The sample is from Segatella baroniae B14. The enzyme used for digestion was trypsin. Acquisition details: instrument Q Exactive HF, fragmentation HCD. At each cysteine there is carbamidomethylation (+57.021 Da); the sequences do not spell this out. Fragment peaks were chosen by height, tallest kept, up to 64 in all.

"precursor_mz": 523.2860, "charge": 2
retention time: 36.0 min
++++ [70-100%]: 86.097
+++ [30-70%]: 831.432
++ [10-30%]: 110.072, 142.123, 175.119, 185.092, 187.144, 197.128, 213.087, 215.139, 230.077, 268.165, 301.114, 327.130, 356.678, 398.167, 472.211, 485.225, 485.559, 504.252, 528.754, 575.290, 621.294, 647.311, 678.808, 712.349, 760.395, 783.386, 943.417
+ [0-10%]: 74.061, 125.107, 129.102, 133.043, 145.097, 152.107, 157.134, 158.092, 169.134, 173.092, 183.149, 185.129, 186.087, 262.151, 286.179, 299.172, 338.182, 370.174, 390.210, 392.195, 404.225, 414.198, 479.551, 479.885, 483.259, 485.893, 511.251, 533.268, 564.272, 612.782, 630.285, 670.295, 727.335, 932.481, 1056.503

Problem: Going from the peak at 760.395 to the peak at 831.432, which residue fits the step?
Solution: The separation is 71.037, consistent with alanine (A) at residue mass 71.037.

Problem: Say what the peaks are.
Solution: {"imm. T": 74.061, "imm. L/I": 86.097, "internal TA-CO": 145.097, "internal AL-CO": 157.134, "y1-NH3": 158.092, "internal TA": 173.092, "y1": 175.119, "internal AL": 185.129, "a2": 187.144, "b2-H2O": 197.128, "b2": 215.139, "b3-H2O": 268.165, "b3": 286.179, "internal ALN": 299.172, "y3": 404.225, "y4": 533.268, "y5-NH3": 630.285, "y5": 647.311, "y6": 760.395, "y7": 831.432, "y8": 932.481}

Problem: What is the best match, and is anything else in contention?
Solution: LTALNETQR
Estimated probability: 0.99
Further peaks fit a co-eluting peptide: IPDNAICAHANQSR, charge 3, m/z 522.92; its peaks: y2 262.151, y3 390.210, y4 504.252, b5 511.251, y5 575.290, y6 712.349, y7 783.386, y8 943.417, y9 1056.503